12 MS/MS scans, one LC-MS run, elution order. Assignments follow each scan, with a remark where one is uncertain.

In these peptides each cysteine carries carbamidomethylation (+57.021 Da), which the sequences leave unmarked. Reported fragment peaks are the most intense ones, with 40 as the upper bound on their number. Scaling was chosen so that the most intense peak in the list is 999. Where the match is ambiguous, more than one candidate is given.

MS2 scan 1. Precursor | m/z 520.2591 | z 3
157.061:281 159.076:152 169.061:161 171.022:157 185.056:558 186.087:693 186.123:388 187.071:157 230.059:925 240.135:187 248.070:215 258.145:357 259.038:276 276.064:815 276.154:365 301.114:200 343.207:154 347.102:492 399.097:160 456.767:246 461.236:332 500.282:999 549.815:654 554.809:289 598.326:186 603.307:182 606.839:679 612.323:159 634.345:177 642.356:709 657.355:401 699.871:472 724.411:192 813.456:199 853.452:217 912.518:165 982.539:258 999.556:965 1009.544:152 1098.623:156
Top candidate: CDANVSVRPVGQEK, confident, 99%
Explained intensity: 69%; Neutral mass: 1557.755 Da
Fragment matches:
157.061 281 ?
159.076 152 DA-CO internal
169.061 161 ?
171.022 157 ?
185.056 558 ?
186.087 693 AN internal
186.123 388 ?
187.071 157 DA internal
230.059 925 ?
240.135 187 ?
248.070 215 a2
258.145 357 y2-H2O
259.038 276 ?
276.064 815 b2
276.154 365 y2
301.114 200 DAN internal
343.207 154 SVR internal
347.102 492 b3
399.097 160 ?
456.767 246 y8++
461.236 332 y4
500.282 999 y9++
549.815 654 y10++
554.809 289 ?
598.326 186 y11-NH3++
603.307 182 ?
606.839 679 y11++
612.323 159 ?
634.345 177 ?
642.356 709 y12++
657.355 401 y6
699.871 472 y13++
724.411 192 ?
813.456 199 y7
853.452 217 ?
912.518 165 y8
982.539 258 y9-NH3
999.556 965 y9
1009.544 152 ?
1098.623 156 y10

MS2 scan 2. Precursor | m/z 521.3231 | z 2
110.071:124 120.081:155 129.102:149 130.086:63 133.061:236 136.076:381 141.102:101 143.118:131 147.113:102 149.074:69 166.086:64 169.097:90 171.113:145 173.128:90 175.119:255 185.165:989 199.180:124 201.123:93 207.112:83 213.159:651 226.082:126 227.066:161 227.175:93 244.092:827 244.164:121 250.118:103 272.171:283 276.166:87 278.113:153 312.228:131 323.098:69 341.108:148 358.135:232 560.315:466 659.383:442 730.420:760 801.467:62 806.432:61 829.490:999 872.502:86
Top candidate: VIVAVGQTVR, confident, 99%
Explained intensity: 54%; Neutral mass: 1040.632 Da
Fragment matches:
110.071 124 ?
120.081 155 ?
129.102 149 ?
130.086 63 ?
133.061 236 ?
136.076 381 ?
141.102 101 ?
143.118 131 VA-CO internal
147.113 102 ?
149.074 69 ?
166.086 64 ?
169.097 90 ?
171.113 145 VA internal
173.128 90 TV-CO internal
175.119 255 y1
185.165 989 a2
199.180 124 ?
201.123 93 TV internal
207.112 83 ?
213.159 651 b2
226.082 126 ?
227.066 161 ?
227.175 93 ?
244.092 827 ?
244.164 121 ?
250.118 103 ?
272.171 283 ?
276.166 87 ?
278.113 153 ?
312.228 131 b3
323.098 69 ?
341.108 148 ?
358.135 232 ?
560.315 466 y5
659.383 442 y6
730.420 760 y7
801.467 62 ?
806.432 61 ?
829.490 999 y8
872.502 86 ?

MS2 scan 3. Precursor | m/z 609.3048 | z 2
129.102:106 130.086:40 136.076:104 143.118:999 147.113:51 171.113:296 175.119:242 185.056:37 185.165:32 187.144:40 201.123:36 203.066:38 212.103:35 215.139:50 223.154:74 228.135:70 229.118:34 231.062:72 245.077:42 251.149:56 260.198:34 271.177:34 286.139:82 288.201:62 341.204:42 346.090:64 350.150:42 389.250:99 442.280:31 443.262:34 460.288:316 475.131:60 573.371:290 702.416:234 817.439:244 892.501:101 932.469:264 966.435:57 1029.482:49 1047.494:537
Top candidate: GLDDDEIATIR, confident, 99%
Explained intensity: 83%; Neutral mass: 1216.595 Da
Fragment matches:
129.102 106 ?
130.086 40 ?
136.076 104 ?
143.118 999 a2
147.113 51 ?
171.113 296 b2
175.119 242 y1
185.056 37 ?
185.165 32 ?
187.144 40 TI-CO internal
201.123 36 LD-CO internal
203.066 38 DD-CO internal
212.103 35 ?
215.139 50 TI internal
223.154 74 ?
228.135 70 ?
229.118 34 LD internal
231.062 72 DD internal
245.077 42 DE internal
251.149 56 ?
260.198 34 ?
271.177 34 y2-NH3
286.139 82 b3
288.201 62 y2
341.204 42 ?
346.090 64 DDD internal
350.150 42 ?
389.250 99 y3
442.280 31 y4-H2O
443.262 34 y4-NH3
460.288 316 y4
475.131 60 DDDE internal
573.371 290 y5
702.416 234 y6
817.439 244 y7
892.501 101 ?
932.469 264 y8
966.435 57 ?
1029.482 49 y9-H2O
1047.494 537 y9

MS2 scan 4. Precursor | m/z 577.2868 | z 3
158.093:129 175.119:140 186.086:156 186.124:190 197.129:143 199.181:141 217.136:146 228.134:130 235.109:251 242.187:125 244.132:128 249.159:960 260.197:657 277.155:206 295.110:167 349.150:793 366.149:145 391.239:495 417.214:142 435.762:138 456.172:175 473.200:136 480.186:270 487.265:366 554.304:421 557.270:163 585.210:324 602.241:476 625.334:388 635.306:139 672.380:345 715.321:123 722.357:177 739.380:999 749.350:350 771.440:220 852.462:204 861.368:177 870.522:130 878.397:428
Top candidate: YIKDDNELNAYMLK, confident, 99%
Explained intensity: 68%; Neutral mass: 1728.839 Da
Fragment matches:
158.093 129 NA-CO internal
175.119 140 ?
186.086 156 NA internal
186.124 190 ?
197.129 143 ?
199.181 141 ?
217.136 146 ?
228.134 130 LN internal
235.109 251 AY internal
242.187 125 y2-H2O
244.132 128 KD internal
249.159 960 a2
260.197 657 y2
277.155 206 b2
295.110 167 YM internal
349.150 793 NAY internal
366.149 145 AYM internal
391.239 495 y3
417.214 142 ?
435.762 138 ?
456.172 175 ?
473.200 136 KDDN internal
480.186 270 ?
487.265 366 ?
554.304 421 y4
557.270 163 ?
585.210 324 ?
602.241 476 ?
625.334 388 y5
635.306 139 b5
672.380 345 ?
715.321 123 ?
722.357 177 y6-NH3
739.380 999 y6
749.350 350 b6
771.440 220 ?
852.462 204 y7
861.368 177 b7-NH3
870.522 130 ?
878.397 428 b7

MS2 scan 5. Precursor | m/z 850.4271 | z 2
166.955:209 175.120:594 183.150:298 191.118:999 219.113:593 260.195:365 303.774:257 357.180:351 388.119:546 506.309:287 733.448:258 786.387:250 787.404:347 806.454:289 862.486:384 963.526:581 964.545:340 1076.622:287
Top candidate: AFEEM[Oxidation]LTETGTTIIK, fairly confident, 90%
Explained intensity: 48%; Neutral mass: 1698.840 Da
Fragment matches:
166.955 209 ?
175.120 594 ?
183.150 298 ?
191.118 999 a2
219.113 593 b2
260.195 365 y2
303.774 257 ?
357.180 351 ?
388.119 546 ?
506.309 287 ?
733.448 258 y7
786.387 250 ?
787.404 347 ?
806.454 289 ?
862.486 384 y8
963.526 581 y9
964.545 340 ?
1076.622 287 y10

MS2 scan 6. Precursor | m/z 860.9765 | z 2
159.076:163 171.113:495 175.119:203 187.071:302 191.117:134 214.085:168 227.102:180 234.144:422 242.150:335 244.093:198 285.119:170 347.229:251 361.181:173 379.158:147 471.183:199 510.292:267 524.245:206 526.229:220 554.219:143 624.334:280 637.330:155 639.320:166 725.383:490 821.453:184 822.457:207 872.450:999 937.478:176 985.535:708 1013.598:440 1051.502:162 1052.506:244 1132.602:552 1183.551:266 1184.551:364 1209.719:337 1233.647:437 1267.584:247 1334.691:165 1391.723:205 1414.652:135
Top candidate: AVDPEPVPTLTLEAIR, fairly confident, 90%
Explained intensity: 13%; Neutral mass: 1719.938 Da
Fragment matches:
159.076 163 ?
171.113 495 b2
175.119 203 y1
187.071 302 ?
191.117 134 ?
214.085 168 ?
227.102 180 ?
234.144 422 ?
242.150 335 ?
244.093 198 ?
285.119 170 ?
347.229 251 ?
361.181 173 ?
379.158 147 ?
471.183 199 ?
510.292 267 ?
524.245 206 ?
526.229 220 ?
554.219 143 ?
624.334 280 ?
637.330 155 ?
639.320 166 ?
725.383 490 ?
821.453 184 ?
822.457 207 ?
872.450 999 ?
937.478 176 ?
985.535 708 ?
1013.598 440 y9
1051.502 162 ?
1052.506 244 ?
1132.602 552 ?
1183.551 266 ?
1184.551 364 ?
1209.719 337 y11
1233.647 437 ?
1267.584 247 ?
1334.691 165 ?
1391.723 205 ?
1414.652 135 ?
Probable co-eluting peptide: ADGSGTTFIFTNYLSK (2+, m/z 861.42): b2 187.071, y2 234.144, b3 244.093, y3 347.229, y4 510.292, y5 624.334, y6 725.383, y7 872.450, y8 985.535, y9 1132.602, y10 1233.647, y11 1334.691, y12 1391.723

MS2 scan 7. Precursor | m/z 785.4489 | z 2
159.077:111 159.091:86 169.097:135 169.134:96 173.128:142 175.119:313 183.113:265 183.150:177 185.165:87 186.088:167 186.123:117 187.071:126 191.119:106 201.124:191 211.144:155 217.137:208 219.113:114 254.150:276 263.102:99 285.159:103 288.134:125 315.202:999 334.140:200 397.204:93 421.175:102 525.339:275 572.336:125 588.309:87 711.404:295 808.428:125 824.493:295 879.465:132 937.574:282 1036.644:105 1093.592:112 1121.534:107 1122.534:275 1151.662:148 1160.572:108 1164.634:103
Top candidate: LSAFDVILGEPIPAK, confident, 99%
Explained intensity: 64%; Neutral mass: 1568.883 Da
Fragment matches:
159.077 111 SA internal
159.091 86 ?
169.097 135 PA internal
169.134 96 ?
173.128 142 a2
175.119 313 ?
183.113 265 b2-H2O
183.150 177 PI-CO internal
185.165 87 ?
186.088 167 ?
186.123 117 ?
187.071 126 GE internal
191.119 106 AF-CO internal
201.124 191 b2
211.144 155 PI internal
217.137 208 ?
219.113 114 AF internal
254.150 276 b3-H2O
263.102 99 FD internal
285.159 103 ?
288.134 125 ?
315.202 999 y3
334.140 200 AFD internal
397.204 93 ?
421.175 102 SAFD internal
525.339 275 y5
572.336 125 ?
588.309 87 ?
711.404 295 y7
808.428 125 ?
824.493 295 y8
879.465 132 ?
937.574 282 y9
1036.644 105 y10
1093.592 112 ?
1121.534 107 ?
1122.534 275 ?
1151.662 148 y11
1160.572 108 ?
1164.634 103 ?

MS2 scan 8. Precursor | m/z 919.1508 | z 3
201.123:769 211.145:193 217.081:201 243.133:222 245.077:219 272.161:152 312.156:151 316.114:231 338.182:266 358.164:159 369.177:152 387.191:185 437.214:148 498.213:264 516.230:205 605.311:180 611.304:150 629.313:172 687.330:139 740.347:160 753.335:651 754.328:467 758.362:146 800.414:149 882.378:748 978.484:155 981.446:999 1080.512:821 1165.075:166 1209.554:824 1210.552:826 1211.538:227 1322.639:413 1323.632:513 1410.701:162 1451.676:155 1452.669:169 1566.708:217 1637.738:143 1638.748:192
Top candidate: VVGWQHTIVGQSIITGTPFEPMMVK, tentative, 60%
Neutral mass: 2754.431 Da
Fragment matches:
201.123 769 ?
211.145 193 ?
217.081 201 ?
243.133 222 ?
245.077 219 ?
272.161 152 ?
312.156 151 ?
316.114 231 ?
338.182 266 ?
358.164 159 ?
369.177 152 ?
387.191 185 ?
437.214 148 ?
498.213 264 ?
516.230 205 ?
605.311 180 y5
611.304 150 ?
629.313 172 ?
687.330 139 ?
740.347 160 ?
753.335 651 ?
754.328 467 ?
758.362 146 ?
800.414 149 ?
882.378 748 ?
978.484 155 y8
981.446 999 ?
1080.512 821 ?
1165.075 166 ?
1209.554 824 ?
1210.552 826 ?
1211.538 227 ?
1322.639 413 ?
1323.632 513 ?
1410.701 162 ?
1451.676 155 ?
1452.669 169 ?
1566.708 217 ?
1637.738 143 ?
1638.748 192 ?

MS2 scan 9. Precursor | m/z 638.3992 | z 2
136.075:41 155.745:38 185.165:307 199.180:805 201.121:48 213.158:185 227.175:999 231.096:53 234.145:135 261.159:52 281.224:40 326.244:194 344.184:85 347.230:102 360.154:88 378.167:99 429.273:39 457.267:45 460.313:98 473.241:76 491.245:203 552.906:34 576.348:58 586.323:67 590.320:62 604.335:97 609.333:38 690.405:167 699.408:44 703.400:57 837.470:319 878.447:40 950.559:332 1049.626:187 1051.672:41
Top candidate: LLVIFTELLSK, confident, 99%
Explained intensity: 81%; Neutral mass: 1274.784 Da
Fragment matches:
136.075 41 ?
155.745 38 ?
185.165 307 LV-CO internal
199.180 805 a2
201.121 48 ?
213.158 185 LV internal
227.175 999 b2
231.096 53 TE internal
234.145 135 y2
261.159 52 IF internal
281.224 40 ?
326.244 194 b3
344.184 85 TEL internal
347.230 102 y3
360.154 88 FTE-H2O internal
378.167 99 FTE internal
429.273 39 ?
457.267 45 TELL internal
460.313 98 y4
473.241 76 ?
491.245 203 ?
552.906 34 ?
576.348 58 ?
586.323 67 ?
590.320 62 ?
604.335 97 ?
609.333 38 ?
690.405 167 y6
699.408 44 ?
703.400 57 ?
837.470 319 y7
878.447 40 ?
950.559 332 y8
1049.626 187 y9
1051.672 41 ?

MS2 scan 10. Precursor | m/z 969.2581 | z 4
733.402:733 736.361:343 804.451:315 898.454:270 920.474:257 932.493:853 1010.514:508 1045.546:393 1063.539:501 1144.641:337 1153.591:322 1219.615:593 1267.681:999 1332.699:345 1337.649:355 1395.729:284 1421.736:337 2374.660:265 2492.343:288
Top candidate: LDGAEHLPVLVLSNSLGTTLDM[Oxidation]WQPQIAALSQHFR, tentative, 60%
Neutral mass: 3873.003 Da
Fragment matches:
733.402 733 ?
736.361 343 b7
804.451 315 ?
898.454 270 ?
920.474 257 ?
932.493 853 b9
1010.514 508 ?
1045.546 393 ?
1063.539 501 ?
1144.641 337 b11
1153.591 322 y10-NH3
1219.615 593 ?
1267.681 999 y11
1332.699 345 ?
1337.649 355 ?
1395.729 284 y12
1421.736 337 ?
2374.660 265 ?
2492.343 288 ?

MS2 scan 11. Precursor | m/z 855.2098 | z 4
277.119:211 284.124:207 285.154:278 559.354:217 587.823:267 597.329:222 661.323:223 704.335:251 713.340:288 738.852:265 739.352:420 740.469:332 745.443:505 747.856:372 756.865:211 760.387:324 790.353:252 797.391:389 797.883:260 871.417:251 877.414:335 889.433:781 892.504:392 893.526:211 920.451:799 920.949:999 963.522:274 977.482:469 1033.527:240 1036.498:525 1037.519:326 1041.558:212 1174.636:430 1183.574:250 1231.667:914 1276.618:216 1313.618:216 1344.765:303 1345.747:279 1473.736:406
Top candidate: DVLLHHPYESFSSVLDLLQLAANDPNVVAIK, tentative, 60%
Neutral mass: 3416.810 Da
Fragment matches:
277.119 211 ?
284.124 207 ?
285.154 278 ?
559.354 217 ?
587.823 267 ?
597.329 222 ?
661.323 223 ?
704.335 251 b12-H2O++
713.340 288 b12++
738.852 265 ?
739.352 420 ?
740.469 332 y7
745.443 505 ?
747.856 372 b13-H2O++
756.865 211 b13++
760.387 324 ?
790.353 252 ?
797.391 389 b14-H2O++
797.883 260 ?
871.417 251 ?
877.414 335 ?
889.433 781 ?
892.504 392 ?
893.526 211 ?
920.451 799 b16++
920.949 999 b16++ iso1
963.522 274 ?
977.482 469 ?
1033.527 240 b18++
1036.498 525 ?
1037.519 326 ?
1041.558 212 ?
1174.636 430 ?
1183.574 250 ?
1231.667 914 ?
1276.618 216 ?
1313.618 216 ?
1344.765 303 ?
1345.747 279 ?
1473.736 406 ?
Probable co-eluting peptide: VPDATLYEFFETESEGCVLGPNAFSVAELVK (4+, m/z 855.42): b6 597.329, y7 745.443, b7 760.387, b8 889.433, b9 1036.498, b10 1183.574, y12 1231.667

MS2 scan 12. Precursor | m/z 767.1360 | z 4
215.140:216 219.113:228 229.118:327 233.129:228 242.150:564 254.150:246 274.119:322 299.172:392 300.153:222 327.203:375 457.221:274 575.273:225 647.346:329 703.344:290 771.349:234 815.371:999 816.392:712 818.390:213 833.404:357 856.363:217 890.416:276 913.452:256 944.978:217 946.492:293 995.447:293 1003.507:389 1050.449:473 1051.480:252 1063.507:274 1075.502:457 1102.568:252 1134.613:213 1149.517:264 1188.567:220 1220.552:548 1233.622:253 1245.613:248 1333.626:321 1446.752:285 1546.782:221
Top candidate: FAIESFADNLVPVMDSLQAALADGTGDLGK, tentative, 60%
Neutral mass: 3064.515 Da
Fragment matches:
215.140 216 ?
219.113 228 b2
229.118 327 ?
233.129 228 ?
242.150 564 ?
254.150 246 ?
274.119 322 ?
299.172 392 ?
300.153 222 ?
327.203 375 ?
457.221 274 ?
575.273 225 ?
647.346 329 y7
703.344 290 ?
771.349 234 ?
815.371 999 ?
816.392 712 y9-NH3
818.390 213 ?
833.404 357 y9
856.363 217 ?
890.416 276 ?
913.452 256 ?
944.978 217 ?
946.492 293 y10
995.447 293 b9
1003.507 389 ?
1050.449 473 ?
1051.480 252 ?
1063.507 274 ?
1075.502 457 ?
1102.568 252 ?
1134.613 213 ?
1149.517 264 ?
1188.567 220 ?
1220.552 548 ?
1233.622 253 ?
1245.613 248 ?
1333.626 321 ?
1446.752 285 ?
1546.782 221 ?

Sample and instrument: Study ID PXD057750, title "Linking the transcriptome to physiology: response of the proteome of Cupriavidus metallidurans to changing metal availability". Species sampled: Cupriavidus metallidurans CH34. Recorded for this sample: medium: Tris-buffered mineral salt medium with sodium gluconate. The enzyme used for digestion was trypsin. Run on Orbitrap Exploris 480, fragmented with HCD.